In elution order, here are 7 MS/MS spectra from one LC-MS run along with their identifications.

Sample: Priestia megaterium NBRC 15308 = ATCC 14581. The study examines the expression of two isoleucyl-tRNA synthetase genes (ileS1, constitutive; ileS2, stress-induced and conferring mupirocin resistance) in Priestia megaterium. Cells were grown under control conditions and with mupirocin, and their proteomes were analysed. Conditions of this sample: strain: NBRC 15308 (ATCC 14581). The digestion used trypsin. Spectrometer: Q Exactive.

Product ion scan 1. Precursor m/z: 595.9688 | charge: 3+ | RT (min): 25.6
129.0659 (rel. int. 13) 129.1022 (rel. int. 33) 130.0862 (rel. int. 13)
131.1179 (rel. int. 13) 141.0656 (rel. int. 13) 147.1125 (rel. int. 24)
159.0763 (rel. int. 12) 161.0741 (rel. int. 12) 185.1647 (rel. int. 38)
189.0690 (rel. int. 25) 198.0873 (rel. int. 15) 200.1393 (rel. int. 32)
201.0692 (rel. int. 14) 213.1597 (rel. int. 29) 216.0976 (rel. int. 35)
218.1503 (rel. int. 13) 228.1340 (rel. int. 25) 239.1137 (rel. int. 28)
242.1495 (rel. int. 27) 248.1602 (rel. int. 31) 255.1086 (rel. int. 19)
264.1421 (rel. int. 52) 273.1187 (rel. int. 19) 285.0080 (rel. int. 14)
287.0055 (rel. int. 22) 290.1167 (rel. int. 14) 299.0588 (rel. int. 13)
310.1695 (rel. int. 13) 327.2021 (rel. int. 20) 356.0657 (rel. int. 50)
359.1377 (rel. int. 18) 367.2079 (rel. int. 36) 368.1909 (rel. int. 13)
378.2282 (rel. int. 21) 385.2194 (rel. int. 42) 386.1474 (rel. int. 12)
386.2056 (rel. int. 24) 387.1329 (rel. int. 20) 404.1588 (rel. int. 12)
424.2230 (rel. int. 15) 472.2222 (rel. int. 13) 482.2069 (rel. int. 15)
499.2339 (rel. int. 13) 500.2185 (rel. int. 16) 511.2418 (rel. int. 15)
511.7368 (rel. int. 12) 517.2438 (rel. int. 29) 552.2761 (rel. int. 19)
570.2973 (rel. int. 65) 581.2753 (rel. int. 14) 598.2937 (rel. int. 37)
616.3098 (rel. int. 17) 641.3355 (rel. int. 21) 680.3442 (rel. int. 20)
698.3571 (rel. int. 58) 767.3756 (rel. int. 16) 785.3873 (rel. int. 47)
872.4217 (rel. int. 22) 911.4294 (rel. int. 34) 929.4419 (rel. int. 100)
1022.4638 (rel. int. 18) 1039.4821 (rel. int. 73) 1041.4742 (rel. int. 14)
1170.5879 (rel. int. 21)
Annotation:
147.1125	y1 +K
248.1602	y2 +T
385.2194	y3 +H
570.2973	y5 +GQ
641.3355	y6 +A
698.3571	y7 +G
785.3873	y8 +S
872.4217	y9 +S
929.4419	y10 +G
1170.5879	y12 +LQ
189.0690	b2 +MG
290.1167	b3 +T
404.1588	b4 +N
517.2438	b5 +I
616.3098	b6 +V
129.1022	y1-H2O
130.0862	y1-NH3
367.2079	y3-H2O
368.1909	y3-NH3
680.3442	y7-H2O
767.3756	y8-H2O
911.4294	y10-H2O
1039.4821	y11-H2O
386.1474	b4-H2O
387.1329	b4-NH3
499.2339	b5-H2O
500.2185	b5-NH3
161.0741	a2
129.0659	int(GA)
141.0656	int(GT-H2O)
159.0763	int(GT)
185.1647	int(IV-CO)
198.0873	int(TN-H2O)
200.1393	int(NI-CO)
213.1597	int(IV)
216.0976	int(TN)
228.1340	int(NI)
239.1137	int(HT)
242.1495	int(LQ)
255.1086	int(GTN-H2O)
273.1187	int(GTN)
327.2021	int(NIV)
386.2056	int(GTNI)
Call: MGTNIVLQGSSGAGQHTK
Conf.: 0.99

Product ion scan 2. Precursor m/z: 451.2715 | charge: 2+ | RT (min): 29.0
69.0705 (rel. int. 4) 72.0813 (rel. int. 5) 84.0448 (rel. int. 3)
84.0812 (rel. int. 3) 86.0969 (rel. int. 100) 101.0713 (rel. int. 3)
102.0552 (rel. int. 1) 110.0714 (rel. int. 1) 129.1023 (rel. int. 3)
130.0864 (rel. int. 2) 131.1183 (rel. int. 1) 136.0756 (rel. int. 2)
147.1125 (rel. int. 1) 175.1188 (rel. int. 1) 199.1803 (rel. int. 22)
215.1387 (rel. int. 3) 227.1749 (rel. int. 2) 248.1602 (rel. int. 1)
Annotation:
147.1125	y1 +K
248.1602	y2 +T
227.1749	b2 +IL
129.1023	y1-H2O
130.0864	y1-NH3
199.1803	a2
215.1387	int(LT)
84.0448	Q-NH3 immonium
84.0812	K-NH3 immonium
86.0969	L/I immonium
101.0713	Q immonium
Call: ILQDALTK
Conf.: 0.90

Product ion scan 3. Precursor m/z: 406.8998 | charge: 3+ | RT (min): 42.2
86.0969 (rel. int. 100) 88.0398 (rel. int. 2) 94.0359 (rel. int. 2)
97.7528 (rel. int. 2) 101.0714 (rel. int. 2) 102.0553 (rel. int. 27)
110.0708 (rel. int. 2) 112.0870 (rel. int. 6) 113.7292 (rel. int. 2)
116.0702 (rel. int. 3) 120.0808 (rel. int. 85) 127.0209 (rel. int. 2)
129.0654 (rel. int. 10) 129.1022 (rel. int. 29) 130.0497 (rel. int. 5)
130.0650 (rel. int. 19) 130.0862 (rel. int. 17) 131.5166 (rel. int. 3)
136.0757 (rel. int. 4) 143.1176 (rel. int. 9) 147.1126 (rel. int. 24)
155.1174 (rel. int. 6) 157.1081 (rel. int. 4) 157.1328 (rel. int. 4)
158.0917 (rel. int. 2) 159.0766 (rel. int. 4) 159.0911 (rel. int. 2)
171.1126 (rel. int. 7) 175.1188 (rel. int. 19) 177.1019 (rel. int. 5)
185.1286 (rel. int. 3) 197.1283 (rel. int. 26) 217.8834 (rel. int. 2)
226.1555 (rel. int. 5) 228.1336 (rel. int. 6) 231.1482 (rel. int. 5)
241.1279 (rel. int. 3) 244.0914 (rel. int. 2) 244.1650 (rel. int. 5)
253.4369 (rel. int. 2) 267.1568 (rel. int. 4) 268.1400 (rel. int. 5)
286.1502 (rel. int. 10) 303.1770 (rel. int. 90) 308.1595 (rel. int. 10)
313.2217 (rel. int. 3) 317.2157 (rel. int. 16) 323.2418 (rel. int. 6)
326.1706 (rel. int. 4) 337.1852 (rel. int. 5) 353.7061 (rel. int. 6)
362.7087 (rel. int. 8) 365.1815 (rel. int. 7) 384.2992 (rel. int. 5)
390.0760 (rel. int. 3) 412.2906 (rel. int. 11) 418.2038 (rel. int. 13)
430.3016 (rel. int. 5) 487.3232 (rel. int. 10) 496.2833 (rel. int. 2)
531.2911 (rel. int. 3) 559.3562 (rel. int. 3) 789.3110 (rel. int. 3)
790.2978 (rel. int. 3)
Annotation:
175.1188	y1 +R
303.1770	y2 +Q
418.2038	y3 +D
531.2911	y4 +I
412.2906	b4
559.3562	b5 +F
157.1081	y1-H2O
158.0917	y1-NH3
286.1502	y2-NH3
323.2418	b3-H2O
384.2992	a4
157.1328	int(LA-CO)
185.1286	int(LA)
244.0914	int(DQ)
86.0969	L/I immonium
88.0398	D immonium
101.0714	Q immonium
102.0553	E immonium
112.0870	R-NH3 immonium
120.0808	F immonium
Call: KVLAFEIDQR
Conf.: 0.99

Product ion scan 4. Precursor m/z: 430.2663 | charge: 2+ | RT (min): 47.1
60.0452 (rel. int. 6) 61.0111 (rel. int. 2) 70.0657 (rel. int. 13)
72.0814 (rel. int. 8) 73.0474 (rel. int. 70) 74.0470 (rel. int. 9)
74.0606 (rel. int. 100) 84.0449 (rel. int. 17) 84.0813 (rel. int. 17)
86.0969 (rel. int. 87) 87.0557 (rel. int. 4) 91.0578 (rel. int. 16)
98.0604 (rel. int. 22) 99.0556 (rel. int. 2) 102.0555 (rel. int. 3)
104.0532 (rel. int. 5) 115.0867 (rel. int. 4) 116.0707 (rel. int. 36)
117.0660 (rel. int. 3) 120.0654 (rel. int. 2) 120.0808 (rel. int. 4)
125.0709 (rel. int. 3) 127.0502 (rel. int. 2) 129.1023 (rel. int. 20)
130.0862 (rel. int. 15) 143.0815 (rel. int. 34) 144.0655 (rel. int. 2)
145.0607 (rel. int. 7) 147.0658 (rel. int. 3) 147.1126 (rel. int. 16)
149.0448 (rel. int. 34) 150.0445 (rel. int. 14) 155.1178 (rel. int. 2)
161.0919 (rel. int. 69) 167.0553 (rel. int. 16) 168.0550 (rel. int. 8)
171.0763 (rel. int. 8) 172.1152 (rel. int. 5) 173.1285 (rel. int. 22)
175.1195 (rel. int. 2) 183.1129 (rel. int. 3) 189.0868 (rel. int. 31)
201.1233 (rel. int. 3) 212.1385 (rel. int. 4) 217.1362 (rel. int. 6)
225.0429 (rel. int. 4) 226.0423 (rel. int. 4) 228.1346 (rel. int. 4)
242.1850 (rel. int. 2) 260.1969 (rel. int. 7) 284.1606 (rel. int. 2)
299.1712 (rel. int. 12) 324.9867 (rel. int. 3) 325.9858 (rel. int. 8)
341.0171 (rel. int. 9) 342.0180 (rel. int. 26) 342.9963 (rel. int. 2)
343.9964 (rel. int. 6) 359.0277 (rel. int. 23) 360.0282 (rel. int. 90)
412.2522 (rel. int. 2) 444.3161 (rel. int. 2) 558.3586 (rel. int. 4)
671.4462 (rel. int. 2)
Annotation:
147.1126	y1 +K
260.1969	y2 +L
444.3161	y4 +AL
558.3586	y5 +N
671.4462	y6 +L
189.0868	b2 +TS
129.1023	y1-H2O
130.0862	y1-NH3
242.1850	y2-H2O
171.0763	b2-H2O
284.1606	b3-H2O
74.0606	a1
161.0919	a2
299.1712	int(LNA)
412.2522	int(LNAL)
60.0452	S immonium
84.0813	K-NH3 immonium
86.0969	L/I immonium
87.0557	N immonium
Call: TSLNALLK
Conf.: 0.99

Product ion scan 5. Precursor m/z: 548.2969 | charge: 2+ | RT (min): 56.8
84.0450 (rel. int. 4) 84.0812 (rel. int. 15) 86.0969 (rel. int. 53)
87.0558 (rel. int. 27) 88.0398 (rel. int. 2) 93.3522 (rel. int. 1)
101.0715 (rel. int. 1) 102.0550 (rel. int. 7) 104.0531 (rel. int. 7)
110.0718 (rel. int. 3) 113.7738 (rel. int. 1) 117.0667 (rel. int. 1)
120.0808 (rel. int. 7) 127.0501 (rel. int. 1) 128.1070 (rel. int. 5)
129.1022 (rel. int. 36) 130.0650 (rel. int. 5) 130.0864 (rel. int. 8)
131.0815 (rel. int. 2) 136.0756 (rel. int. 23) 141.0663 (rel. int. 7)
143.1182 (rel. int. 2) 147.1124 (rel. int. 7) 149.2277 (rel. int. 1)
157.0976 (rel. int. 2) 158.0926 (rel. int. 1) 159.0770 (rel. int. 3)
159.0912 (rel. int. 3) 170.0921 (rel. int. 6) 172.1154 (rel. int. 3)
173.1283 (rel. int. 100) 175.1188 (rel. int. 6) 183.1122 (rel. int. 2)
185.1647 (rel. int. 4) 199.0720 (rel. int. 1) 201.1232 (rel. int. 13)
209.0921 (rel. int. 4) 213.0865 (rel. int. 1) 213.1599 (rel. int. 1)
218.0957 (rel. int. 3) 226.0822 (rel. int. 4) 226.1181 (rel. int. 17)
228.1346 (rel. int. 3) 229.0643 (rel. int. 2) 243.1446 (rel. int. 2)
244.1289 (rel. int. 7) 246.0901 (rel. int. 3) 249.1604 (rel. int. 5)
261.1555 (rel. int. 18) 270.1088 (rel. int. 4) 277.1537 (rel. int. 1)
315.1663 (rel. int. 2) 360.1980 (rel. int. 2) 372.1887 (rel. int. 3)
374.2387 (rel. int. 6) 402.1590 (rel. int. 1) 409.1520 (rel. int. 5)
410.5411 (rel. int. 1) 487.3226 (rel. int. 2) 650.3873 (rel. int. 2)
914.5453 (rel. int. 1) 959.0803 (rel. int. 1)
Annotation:
147.1124	y1 +K
261.1555	y2 +N
374.2387	y3 +I
487.3226	y4 +I
650.3873	y5 +Y
201.1232	b2 +SL
315.1663	b3 +N
129.1022	y1-H2O
130.0864	y1-NH3
243.1446	y2-H2O
244.1289	y2-NH3
183.1122	b2-H2O
173.1283	a2
218.0957	int(NM-CO)
228.1346	int(LN)
246.0901	int(NM)
249.1604	int(YI-CO)
277.1537	int(YI)
409.1520	int(NMY)
84.0812	K-NH3 immonium
86.0969	L/I immonium
87.0558	N immonium
104.0531	M immonium
136.0756	Y immonium
Call: SLNMYIINK
Conf.: 0.99

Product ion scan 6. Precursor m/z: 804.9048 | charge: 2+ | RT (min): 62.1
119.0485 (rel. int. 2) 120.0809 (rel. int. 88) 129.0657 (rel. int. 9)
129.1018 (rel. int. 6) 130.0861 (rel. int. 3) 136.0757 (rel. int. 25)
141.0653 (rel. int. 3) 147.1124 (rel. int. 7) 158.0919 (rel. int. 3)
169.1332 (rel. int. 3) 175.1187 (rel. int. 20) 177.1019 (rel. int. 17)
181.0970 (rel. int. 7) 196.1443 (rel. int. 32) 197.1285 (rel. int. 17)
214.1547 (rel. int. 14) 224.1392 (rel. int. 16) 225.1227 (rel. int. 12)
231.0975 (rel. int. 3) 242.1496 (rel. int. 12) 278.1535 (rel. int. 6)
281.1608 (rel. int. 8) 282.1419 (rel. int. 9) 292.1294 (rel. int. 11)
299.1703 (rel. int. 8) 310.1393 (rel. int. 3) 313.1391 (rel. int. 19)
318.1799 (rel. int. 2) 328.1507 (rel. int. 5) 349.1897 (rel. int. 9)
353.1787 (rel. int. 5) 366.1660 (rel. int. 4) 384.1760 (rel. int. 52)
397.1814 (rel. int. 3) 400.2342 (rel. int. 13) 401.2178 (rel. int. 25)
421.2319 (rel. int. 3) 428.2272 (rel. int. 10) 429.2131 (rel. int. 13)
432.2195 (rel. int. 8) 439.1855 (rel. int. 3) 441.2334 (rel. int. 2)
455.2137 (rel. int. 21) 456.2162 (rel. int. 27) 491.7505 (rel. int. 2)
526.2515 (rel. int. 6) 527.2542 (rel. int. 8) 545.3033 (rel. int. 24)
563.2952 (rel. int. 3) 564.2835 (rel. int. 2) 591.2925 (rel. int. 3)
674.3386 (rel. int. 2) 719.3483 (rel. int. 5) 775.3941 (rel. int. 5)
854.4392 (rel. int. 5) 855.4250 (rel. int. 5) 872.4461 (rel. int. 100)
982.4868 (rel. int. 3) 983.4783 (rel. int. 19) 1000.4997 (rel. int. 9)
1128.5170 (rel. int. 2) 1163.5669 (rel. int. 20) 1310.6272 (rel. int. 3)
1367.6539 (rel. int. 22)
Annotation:
175.1187	y1 +R
432.2195	y3 +QE
545.3033	y4 +I
775.3941	y6 +TE
872.4461	y7 +P
1000.4997	y8 +Q
1163.5669	y9 +Y
1310.6272	y10 +F
1367.6539	y11 +G
242.1496	b2 +QL
299.1703	b3 +G
158.0919	y1-NH3
854.4392	y7-H2O
855.4250	y7-NH3
982.4868	y8-H2O
983.4783	y8-NH3
491.7505	y8-H2O²⁺
224.1392	b2-H2O
225.1227	b2-NH3
281.1608	b3-H2O
282.1419	b3-NH3
428.2272	b4-H2O
429.2131	b4-NH3
591.2925	b5-H2O
719.3483	b6-H2O
214.1547	a2
231.0975	int(TE)
292.1294	int(YQ)
310.1393	int(PTE-H2O)
318.1799	int(LGF)
328.1507	int(PTE)
441.2334	int(PTEI)
120.0809	F immonium
136.0757	Y immonium
Call: QLGFYQPTEIQER
Conf.: 0.99

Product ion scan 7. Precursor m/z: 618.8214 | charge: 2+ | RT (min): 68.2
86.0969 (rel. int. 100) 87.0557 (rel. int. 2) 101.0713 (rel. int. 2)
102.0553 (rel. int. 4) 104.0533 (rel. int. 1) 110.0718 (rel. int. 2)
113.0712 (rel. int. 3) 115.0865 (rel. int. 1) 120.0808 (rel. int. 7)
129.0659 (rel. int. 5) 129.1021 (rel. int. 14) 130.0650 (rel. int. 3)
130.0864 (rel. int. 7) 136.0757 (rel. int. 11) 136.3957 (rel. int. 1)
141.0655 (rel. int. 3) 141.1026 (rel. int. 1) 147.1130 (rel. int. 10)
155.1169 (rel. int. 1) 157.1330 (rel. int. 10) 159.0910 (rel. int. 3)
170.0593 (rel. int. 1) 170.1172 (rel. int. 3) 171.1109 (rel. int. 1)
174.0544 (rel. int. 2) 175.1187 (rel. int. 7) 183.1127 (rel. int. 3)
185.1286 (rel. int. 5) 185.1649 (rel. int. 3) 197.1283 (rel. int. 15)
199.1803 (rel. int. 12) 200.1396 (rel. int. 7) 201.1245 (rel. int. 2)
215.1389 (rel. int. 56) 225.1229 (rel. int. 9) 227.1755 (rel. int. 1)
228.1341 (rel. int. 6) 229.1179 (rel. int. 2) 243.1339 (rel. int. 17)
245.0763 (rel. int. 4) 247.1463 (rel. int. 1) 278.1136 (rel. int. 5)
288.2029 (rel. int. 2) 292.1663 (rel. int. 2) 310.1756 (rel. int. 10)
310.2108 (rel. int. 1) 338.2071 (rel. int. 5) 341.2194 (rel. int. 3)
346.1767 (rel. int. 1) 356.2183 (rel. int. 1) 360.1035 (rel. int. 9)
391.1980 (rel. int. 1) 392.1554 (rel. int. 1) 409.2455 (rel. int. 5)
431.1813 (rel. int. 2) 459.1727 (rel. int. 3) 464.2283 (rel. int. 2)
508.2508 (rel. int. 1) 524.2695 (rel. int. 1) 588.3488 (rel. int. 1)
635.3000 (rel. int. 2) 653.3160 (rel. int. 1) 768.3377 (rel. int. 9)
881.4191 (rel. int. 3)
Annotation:
147.1130	y1 +K
310.1756	y2 +Y
409.2455	y3 +V
524.2695	y4 +D
653.3160	y5 +E
768.3377	y6 +D
881.4191	y7 +I
243.1339	b2 +EL
356.2183	b3 +L
129.1021	y1-H2O
130.0864	y1-NH3
292.1663	y2-H2O
635.3000	y5-H2O
225.1229	b2-H2O
338.2071	b3-H2O
102.0553	a1
215.1389	a2
199.1803	int(LL-CO)
201.1245	int(ID-CO)
227.1755	int(LL)
229.1179	int(ID)
245.0763	int(DE)
360.1035	int(DED)
459.1727	int(DEDV)
86.0969	L/I immonium
136.0757	Y immonium
Call: ELLIDEDVYK
Conf.: 0.99